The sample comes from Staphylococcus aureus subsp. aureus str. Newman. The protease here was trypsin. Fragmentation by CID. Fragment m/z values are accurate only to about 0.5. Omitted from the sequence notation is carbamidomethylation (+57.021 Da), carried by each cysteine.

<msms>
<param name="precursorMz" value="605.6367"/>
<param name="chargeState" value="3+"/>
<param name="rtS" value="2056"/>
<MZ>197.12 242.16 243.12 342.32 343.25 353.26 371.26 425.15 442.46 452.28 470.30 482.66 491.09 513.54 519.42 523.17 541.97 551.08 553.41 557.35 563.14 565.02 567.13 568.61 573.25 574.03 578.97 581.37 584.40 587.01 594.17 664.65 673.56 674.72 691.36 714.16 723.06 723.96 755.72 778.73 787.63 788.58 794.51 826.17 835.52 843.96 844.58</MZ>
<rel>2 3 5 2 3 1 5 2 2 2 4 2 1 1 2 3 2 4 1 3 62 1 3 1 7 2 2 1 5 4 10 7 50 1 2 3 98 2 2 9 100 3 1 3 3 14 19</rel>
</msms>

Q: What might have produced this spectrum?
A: GALEVEATHINEEM[Oxidation]KK
Posterior probability: 99%

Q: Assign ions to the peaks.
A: 242.16 = b3; 371.26 = b4; 470.30 = b5; 563.14 = y14³⁺; 573.25 = y9²⁺; 673.56 = y11²⁺; 723.06 = y12²⁺; 778.73 = y13-H2O²⁺ or y13-NH3²⁺; 787.63 = y13²⁺; 843.96 = y14²⁺

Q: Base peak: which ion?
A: The identity of the m/z 787.63 peak is y13²⁺: the last 13 residues (EVEATHINEEMKK), charge 2+.